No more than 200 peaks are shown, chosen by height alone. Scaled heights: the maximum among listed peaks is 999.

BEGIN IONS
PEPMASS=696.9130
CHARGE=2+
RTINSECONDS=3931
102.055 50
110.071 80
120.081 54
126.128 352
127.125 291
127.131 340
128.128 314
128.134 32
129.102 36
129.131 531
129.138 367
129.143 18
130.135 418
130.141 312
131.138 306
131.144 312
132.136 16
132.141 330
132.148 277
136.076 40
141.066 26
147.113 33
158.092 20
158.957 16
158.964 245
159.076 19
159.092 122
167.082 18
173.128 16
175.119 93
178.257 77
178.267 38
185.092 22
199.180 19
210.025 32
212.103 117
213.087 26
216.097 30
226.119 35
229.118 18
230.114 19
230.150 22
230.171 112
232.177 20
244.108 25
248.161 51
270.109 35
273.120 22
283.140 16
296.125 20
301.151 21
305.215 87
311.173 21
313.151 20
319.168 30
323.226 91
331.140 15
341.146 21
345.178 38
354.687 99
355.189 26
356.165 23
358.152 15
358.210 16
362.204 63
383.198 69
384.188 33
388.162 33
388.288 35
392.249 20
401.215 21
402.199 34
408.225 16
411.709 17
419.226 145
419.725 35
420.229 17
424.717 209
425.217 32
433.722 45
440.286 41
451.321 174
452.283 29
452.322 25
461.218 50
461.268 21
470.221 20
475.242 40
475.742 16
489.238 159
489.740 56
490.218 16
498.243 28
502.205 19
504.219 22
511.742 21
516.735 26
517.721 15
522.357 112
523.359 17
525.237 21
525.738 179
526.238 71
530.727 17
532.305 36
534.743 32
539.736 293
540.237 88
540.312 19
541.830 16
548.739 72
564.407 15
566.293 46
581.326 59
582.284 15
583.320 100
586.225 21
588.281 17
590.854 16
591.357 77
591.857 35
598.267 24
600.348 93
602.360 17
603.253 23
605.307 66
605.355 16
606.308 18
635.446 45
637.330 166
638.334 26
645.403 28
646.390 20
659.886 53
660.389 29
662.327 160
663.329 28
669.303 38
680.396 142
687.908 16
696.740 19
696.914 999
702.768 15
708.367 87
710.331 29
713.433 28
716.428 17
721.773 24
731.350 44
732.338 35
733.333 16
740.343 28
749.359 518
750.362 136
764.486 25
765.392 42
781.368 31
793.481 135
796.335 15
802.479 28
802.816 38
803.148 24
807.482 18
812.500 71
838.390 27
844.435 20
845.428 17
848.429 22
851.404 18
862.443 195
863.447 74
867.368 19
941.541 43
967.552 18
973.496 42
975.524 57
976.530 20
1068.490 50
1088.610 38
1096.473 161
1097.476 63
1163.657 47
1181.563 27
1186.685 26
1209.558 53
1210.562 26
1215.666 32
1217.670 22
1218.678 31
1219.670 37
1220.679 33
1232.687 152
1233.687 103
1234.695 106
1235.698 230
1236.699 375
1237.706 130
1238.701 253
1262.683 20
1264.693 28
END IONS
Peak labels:
102.06 → immonium E
120.08 → immonium F
126.13 → tag reporter
127.13 → tag reporter
127.13 → tag reporter
128.13 → tag reporter
128.13 → tag reporter
129.13 → tag reporter
129.14 → tag reporter
129.14 → tag reporter
130.14 → tag reporter
130.14 → tag reporter
131.14 → tag reporter
131.14 → tag reporter
132.14 → tag reporter
132.14 → tag reporter
132.15 → tag reporter
158.09 → y1-NH3
175.12 → y1
305.22 → tag ion
358.21 → y3-NH3
452.28 → b1
581.33 → b2
583.32 → y5-NH3
600.35 → y5
680.40 → b3
687.91 → precursor-H2O++
696.91 → precursor++
713.43 → y6
793.48 → b4
812.50 → y7
941.54 → y8
Candidate sequences:
* (tmtpro)-FEVIPQSIR, probable, 90%
Formula: C58[13C]7H106N14[15N]2O17
Calculated mass: 1391.8097 Da
Bond coverage: 5 of 8
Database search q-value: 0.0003
Stretches of unproven order: P5-I8

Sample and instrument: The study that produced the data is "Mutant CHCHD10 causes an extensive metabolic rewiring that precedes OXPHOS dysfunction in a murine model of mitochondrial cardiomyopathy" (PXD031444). The specimen is from Mus musculus. Sample conditions: material: heart. Enzyme: trypsin. Measured on Orbitrap Fusion Lumos (HCD).